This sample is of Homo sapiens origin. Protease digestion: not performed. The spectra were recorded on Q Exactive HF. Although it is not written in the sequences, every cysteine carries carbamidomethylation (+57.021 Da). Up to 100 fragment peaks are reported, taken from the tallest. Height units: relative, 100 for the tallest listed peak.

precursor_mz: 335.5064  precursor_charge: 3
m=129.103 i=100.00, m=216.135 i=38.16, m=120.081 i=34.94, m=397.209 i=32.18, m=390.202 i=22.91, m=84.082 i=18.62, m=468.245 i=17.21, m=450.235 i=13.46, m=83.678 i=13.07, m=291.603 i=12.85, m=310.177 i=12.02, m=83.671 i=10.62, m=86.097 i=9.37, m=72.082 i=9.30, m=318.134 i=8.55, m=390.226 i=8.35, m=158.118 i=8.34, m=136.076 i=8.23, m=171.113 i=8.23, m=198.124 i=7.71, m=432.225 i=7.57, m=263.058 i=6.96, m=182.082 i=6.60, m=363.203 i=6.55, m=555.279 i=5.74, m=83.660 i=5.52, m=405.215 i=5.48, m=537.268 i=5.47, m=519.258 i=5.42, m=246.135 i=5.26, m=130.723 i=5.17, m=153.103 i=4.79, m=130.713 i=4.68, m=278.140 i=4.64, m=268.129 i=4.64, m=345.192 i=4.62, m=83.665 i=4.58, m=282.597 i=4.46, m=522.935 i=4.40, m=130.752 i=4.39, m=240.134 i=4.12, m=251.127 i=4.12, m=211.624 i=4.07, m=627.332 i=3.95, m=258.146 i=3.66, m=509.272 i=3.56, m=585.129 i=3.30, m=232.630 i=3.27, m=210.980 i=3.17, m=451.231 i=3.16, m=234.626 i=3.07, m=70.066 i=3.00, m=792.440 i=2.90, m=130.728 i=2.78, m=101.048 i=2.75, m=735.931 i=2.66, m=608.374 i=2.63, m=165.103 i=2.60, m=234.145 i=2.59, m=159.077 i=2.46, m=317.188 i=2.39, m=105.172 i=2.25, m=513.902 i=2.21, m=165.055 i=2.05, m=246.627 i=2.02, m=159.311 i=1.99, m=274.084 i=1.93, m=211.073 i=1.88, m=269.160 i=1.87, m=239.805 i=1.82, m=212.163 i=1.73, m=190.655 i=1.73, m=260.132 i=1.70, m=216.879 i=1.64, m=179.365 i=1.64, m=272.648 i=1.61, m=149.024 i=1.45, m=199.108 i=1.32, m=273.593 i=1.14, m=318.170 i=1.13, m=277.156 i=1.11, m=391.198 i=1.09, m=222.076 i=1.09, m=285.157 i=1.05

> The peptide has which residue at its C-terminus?
Tyrosine (Y).

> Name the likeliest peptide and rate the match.
SKFSSASKY
Certainty: almost certain
Other contenders: nothing close

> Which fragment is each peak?
immonium K-NH3	84.082
immonium F	120.081
immonium Y	136.076
y1	182.082
b2-H2O	198.124
y3^2	199.108
b2	216.135
y4^2	234.626
b5-H2O^2	260.132
y5^2	278.140
y2	310.177
b3-H2O	345.192
b3	363.203
y3	397.209
b4-H2O	432.225
b4	450.235
y4	468.245
a5	509.272
b5-H2O	519.258
b5	537.268
y5	555.279